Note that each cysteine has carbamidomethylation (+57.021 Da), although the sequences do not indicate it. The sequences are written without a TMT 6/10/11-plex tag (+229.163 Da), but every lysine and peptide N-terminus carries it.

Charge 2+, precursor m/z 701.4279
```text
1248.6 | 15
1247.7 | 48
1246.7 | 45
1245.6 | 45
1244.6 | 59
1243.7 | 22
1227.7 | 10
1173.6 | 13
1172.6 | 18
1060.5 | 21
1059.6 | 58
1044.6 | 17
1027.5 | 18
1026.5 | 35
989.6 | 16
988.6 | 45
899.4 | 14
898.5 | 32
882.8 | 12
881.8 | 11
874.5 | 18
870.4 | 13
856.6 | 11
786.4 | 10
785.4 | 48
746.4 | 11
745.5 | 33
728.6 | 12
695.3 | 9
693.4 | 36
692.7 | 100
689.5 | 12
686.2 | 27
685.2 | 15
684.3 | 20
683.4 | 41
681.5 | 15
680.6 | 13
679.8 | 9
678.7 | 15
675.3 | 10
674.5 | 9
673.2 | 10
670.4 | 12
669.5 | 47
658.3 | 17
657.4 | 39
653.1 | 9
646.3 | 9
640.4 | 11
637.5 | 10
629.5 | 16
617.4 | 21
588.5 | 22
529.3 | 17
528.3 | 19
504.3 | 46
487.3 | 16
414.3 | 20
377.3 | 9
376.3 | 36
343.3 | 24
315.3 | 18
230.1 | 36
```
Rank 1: LANEQIQK (99%)
Modified residues: only the fixed ones; Formula: C56[13C]8H110N14[15N]2O18; Precursor error: +1.4 ppm; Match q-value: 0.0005; From protein: Anthrax toxin receptor 2 (ANTXR2, P58335); Residues: 126-133; Residues whose order the peaks leave open: none
Fragment annotation:
376.3  y1 +K
504.3  y2 +Q
617.4  y3 +I
745.5  y4 +Q
874.5  y5 +E
988.6  y6 +N
1059.6  y7 +A
343.3  b1 +L
414.3  b2 +A
528.3  b3 +N
657.4  b4 +E
785.4  b5 +Q
898.5  b6 +I
1026.5  b7 +Q
487.3  y2-NH3
640.4  b4-NH3
315.3  a1
692.7  prec-H2O++
693.4  prec-NH3++
377.3  y1 isotope
658.3  b4 isotope
746.4  y4 isotope
786.4  b5 isotope
899.4  b6 isotope
989.6  y6 isotope
1027.5  b7 isotope
1060.5  y7 isotope

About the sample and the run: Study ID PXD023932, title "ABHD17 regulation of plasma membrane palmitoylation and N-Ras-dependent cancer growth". Derived from Homo sapiens. OCI-AML3 cells treated with inhibitors and metabolically labelled with 17-octadecynoic acid (17-ODYA); click-chemistry enrichment of palmitoylated proteins, digestion, likely isobaric multiplexing; Orbitrap Fusion/Fusion Lumos LC-MS/MS. Experimental condition: strain: OCI-AML3; material: cells. Protein digestion was performed with trypsin. The method of fragmentation was CID. Expect fragment mass errors of up to 0.5 m/z.